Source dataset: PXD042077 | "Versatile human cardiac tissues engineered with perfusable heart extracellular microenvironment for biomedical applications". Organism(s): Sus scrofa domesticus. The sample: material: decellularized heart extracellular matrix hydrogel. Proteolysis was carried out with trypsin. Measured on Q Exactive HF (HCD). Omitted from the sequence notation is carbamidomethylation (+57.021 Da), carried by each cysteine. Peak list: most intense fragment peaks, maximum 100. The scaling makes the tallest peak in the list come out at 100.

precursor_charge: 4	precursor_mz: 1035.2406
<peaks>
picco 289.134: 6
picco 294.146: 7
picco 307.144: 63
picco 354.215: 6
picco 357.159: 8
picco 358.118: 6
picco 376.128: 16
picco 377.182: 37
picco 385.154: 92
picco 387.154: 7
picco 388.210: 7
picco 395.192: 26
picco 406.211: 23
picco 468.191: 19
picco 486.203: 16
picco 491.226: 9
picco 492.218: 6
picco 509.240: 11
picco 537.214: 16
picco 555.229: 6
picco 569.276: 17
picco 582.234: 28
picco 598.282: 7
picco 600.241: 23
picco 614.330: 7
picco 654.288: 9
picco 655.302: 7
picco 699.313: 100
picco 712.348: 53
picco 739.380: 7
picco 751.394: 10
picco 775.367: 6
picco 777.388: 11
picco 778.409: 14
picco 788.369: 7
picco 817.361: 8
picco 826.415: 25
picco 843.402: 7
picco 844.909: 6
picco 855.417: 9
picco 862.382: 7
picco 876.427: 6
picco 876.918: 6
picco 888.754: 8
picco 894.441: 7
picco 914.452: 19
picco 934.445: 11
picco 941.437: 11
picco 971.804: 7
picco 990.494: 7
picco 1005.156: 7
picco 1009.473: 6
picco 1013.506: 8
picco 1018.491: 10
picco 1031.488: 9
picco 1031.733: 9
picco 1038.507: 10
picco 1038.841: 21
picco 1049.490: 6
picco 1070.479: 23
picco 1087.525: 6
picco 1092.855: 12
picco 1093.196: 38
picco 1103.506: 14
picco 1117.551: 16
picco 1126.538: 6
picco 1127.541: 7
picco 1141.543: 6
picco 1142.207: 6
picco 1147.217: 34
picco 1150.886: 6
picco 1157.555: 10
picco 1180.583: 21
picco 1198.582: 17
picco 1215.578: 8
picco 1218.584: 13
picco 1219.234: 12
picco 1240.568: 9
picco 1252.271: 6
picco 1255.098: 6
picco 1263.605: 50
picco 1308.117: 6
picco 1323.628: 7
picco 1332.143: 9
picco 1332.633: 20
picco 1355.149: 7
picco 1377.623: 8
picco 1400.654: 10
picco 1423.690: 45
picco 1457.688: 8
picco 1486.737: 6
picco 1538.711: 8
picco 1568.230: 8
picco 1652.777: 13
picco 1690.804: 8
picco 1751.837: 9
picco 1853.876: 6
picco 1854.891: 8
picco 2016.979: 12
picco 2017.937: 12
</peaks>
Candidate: [Gln->pyro-Glu]-QLCTNVYYTVIHHPDGSGTFIVNDPQKEDSGLYVCK (confidence 99%)
Modified residues: cyclisation to pyroglutamate on the N-terminus
Chemical formula: C183H273N47O59S2
Explained intensity: 67%
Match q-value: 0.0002
Marked peaks: y2 +CK (307.144), y3 +V (406.211), y4 +Y (569.276), y6 +GL (739.380), y7 +S (826.415), y8 +D (941.437), y9 +E (1070.479), y10 +K (1198.582), y12 +PQ (1423.690), y12++ (712.348), y13 +D (1538.711), y14 +N (1652.777), y15 +V (1751.837), y15++ (876.427), y21++ (1157.555), y23++ +PD (1263.605), y24++ +H (1332.143), y25++ +H (1400.654), y26+++ +I (971.804), y28+++ +TV (1038.507), y29+++ +Y (1092.855), y30+++ +Y (1147.217), b3 +[Gln->pyro-Glu]-QLC (385.154), b4 +T (486.203), b5 +N (600.241), b6 +V (699.313), b7 +Y (862.382), b14++ (855.417), y2-H2O (289.134), y10-H2O (1180.583), y11-NH3++ (655.302), y23-NH3++ (1255.098), y24-NH3++ (1323.628), b4-H2O (468.191), b5-H2O (582.234), b12-H2O (1457.688), a3 (357.159), int. PQK (354.215), int. CTN-H2O (358.118), int. CTN (376.128), int. NVY (377.182), int. IHH (388.210), int. PQKED (598.282), y28+++ 13C (1038.841), y29+++ 13C (1093.196), y24++ 13C (1332.633)